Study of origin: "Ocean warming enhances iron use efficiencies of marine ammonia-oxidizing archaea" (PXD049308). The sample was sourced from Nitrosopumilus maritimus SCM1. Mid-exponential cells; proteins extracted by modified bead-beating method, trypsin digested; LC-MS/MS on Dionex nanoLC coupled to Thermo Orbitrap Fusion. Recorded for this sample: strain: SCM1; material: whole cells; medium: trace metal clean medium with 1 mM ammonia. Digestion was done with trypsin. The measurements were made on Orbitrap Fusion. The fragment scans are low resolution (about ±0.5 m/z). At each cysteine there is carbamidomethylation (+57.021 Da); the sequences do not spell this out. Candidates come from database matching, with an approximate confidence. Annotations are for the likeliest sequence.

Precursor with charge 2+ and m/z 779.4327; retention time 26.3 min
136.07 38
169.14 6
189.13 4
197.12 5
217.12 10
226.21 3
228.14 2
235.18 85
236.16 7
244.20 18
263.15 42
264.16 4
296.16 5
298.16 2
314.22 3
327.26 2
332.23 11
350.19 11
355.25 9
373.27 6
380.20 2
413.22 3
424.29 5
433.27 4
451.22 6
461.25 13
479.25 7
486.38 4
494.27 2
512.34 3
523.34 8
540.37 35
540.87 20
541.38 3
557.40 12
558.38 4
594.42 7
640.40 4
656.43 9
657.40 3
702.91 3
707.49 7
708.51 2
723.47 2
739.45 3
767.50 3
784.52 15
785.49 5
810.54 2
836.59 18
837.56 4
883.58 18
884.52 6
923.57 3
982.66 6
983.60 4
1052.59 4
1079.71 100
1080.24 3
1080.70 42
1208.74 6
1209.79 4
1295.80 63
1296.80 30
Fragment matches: 244.20 y2 +PK, 373.27 y3 +E, 486.38 y4 +I, 557.40 y5 +A, 656.43 y6 +V, 784.52 y7 +Q, 883.58 y8 +V, 982.66 y9 +V, 1079.71 y10 +P, 1208.74 y11 +E, 1295.80 y12 +S, 263.15 b2 +YV, 350.19 b3 +S, 479.25 b4 +E, 226.21 y2-H2O, 355.25 y3-H2O, 767.50 y7-NH3, 332.23 b3-H2O, 461.25 b4-H2O, 235.18 a2, 451.22 a4, 540.37 y10++ or y5-NH3, 785.49 y7 13C, 1209.79 y11 13C, 1296.80 y12 13C
Best candidate: YVSEPVVQVAIEPK (prob. 0.99)
PTMs: none
Monoisotopic mass: 1556.8450 Da
Precursor error: +3.7 ppm
Share of listed intensity explained: 67%
Backbone bonds with an ion: 11 of 13
Taxon: Nitrosopumilus maritimus
Observed mass: 1556.851 Da